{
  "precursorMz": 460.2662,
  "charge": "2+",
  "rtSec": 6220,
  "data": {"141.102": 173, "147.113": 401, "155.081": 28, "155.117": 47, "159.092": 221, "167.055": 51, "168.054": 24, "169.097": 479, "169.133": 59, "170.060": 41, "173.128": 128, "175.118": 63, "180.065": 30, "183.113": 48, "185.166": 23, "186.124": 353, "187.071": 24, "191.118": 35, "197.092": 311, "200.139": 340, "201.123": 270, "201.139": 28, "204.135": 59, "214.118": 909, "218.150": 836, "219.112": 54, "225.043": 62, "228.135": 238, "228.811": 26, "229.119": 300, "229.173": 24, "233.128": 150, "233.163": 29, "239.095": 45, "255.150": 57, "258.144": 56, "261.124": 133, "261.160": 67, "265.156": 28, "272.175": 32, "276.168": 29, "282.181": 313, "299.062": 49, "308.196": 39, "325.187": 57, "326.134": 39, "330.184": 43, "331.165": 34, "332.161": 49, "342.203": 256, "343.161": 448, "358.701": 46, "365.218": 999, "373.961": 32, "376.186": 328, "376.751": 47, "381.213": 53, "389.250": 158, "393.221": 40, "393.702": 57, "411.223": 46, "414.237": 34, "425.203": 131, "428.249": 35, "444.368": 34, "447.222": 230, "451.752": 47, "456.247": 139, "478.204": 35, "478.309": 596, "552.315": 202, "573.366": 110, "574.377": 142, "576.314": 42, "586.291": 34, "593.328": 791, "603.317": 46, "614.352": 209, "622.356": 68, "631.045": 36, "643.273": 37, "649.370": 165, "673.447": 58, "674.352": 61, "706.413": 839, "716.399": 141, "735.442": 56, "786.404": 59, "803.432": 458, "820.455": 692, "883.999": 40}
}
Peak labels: 147.113 = y1+, 218.150 = y2+, 365.218 = y3+, 593.328 = y5+, 706.413 = y6+, 820.455 = y7+, 214.118 = b2+, 200.139 = y2-H2O+, 201.123 = y2-NH3+, 803.432 = y7-NH3+, 197.092 = b2-NH3+, 425.203 = b4-NH3+, 186.124 = a2+, 451.752 = precursor-NH3++, 191.118 = int(FA-CO), 219.112 = int(FA), 228.135 = int(NI), 229.119 = int(ID), 233.163 = int(IF-CO), 261.160 = int(IF), 342.203 = int(IDI), 343.161 = int(NID), 376.186 = int(DIF), 447.222 = int(DIFA), 456.247 = int(NIDI)
Putative IDs:
- VNIDIFAK | moderate, 70%
- VNIDLFAK | very weak, 25%
Neutral mass: 918.518 Da

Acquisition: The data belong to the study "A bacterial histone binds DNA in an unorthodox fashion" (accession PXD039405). Digestion protease: trypsin. MS/MS fragmentation: HCD.